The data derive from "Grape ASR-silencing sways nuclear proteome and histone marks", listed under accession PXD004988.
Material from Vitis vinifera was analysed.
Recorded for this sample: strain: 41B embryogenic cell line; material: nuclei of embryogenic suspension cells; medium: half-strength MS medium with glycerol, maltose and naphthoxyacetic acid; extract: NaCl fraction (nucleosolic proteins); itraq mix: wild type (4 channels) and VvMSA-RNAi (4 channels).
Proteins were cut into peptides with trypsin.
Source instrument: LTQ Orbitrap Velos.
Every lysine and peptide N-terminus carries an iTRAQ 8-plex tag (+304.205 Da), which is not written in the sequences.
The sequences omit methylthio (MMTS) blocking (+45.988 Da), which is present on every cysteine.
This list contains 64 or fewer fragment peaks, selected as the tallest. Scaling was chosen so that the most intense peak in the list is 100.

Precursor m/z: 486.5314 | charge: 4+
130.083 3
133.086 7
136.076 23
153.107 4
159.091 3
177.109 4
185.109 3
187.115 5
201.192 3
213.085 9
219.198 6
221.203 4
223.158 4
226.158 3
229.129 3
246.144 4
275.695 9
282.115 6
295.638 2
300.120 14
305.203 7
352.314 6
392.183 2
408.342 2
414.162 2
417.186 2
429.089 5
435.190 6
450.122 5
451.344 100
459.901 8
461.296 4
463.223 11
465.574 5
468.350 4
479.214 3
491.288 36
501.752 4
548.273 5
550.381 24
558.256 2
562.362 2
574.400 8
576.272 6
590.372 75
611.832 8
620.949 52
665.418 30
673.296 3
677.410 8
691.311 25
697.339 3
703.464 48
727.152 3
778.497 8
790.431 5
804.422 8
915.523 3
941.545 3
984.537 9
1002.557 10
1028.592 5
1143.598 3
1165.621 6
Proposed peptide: WVLPDSYLDVK, about even; alternatively WVLPDSYIDVK, about even
Leucine and isoleucine cannot be told apart here.
Observed mass: 1942.096 Da
Peak annotations for the leading candidate:
* 226.158 = y1^2
* 550.381 = y2
* 275.695 = y2^2
* 665.418 = y3
* 778.497 = y4
* 941.545 = y5
* 1028.592 = y6
* 1143.598 = y7
* 491.288 = b1
* 590.372 = b2
* 703.464 = b3
* 915.523 = b5
* 1002.557 = b6
* 1165.621 = b7
* 611.832 = y8-18^2
* 984.537 = b6-18
* 562.362 = a2
* 213.085 = int(PD)
* 300.120 = int(PDS)
* 392.183 = int(YLD)
* 479.214 = int(DSYL)
* 576.272 = int(PDSYL)
* 136.076 = imm. Y
* 159.091 = imm. W